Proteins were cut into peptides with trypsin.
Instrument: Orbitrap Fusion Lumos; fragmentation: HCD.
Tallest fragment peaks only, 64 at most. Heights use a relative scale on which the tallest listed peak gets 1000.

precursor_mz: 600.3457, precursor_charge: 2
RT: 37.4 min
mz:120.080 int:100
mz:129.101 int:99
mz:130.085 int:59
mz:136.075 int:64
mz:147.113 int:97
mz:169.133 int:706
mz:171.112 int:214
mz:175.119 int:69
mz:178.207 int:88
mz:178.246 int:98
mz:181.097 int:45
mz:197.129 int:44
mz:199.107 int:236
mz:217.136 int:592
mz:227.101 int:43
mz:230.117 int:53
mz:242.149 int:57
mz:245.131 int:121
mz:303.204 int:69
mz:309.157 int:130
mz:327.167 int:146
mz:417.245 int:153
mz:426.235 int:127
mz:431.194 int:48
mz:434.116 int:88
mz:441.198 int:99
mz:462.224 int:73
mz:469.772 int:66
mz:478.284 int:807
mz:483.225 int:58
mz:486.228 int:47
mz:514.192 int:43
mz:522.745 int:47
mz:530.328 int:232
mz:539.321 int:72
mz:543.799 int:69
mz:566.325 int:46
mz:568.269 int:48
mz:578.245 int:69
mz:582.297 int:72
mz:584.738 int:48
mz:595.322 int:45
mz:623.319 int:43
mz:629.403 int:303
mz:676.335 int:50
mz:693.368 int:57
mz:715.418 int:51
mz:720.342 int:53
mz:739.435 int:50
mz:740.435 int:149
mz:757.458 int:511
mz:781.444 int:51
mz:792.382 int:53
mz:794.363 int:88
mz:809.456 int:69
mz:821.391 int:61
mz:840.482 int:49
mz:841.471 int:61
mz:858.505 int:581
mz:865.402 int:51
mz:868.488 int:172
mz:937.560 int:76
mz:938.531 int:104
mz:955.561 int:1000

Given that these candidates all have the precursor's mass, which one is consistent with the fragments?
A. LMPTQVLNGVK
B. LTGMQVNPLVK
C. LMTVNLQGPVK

A: LMPTQVLNGVK.

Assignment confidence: 99%
Labelled peaks:
ion	m/z
y1-18	129.101
y1-17	130.085
y1	147.113
int PT-28	171.112
int PT-18	181.097
int PT	199.107
a2	217.136
b2	245.131
y3	303.204
int PTQ-18	309.157
int PTQ	327.167
y4	417.245
int PTQV	426.235
y9-17^2	469.772
y9^2	478.284
y5	530.328
int PTQVL	539.321
y10^2	543.799
y6	629.403
y7-17	740.435
y7	757.458
y8-18	840.482
y8-17	841.471
y8	858.505
y9-18	937.560
y9-17	938.531
y9	955.561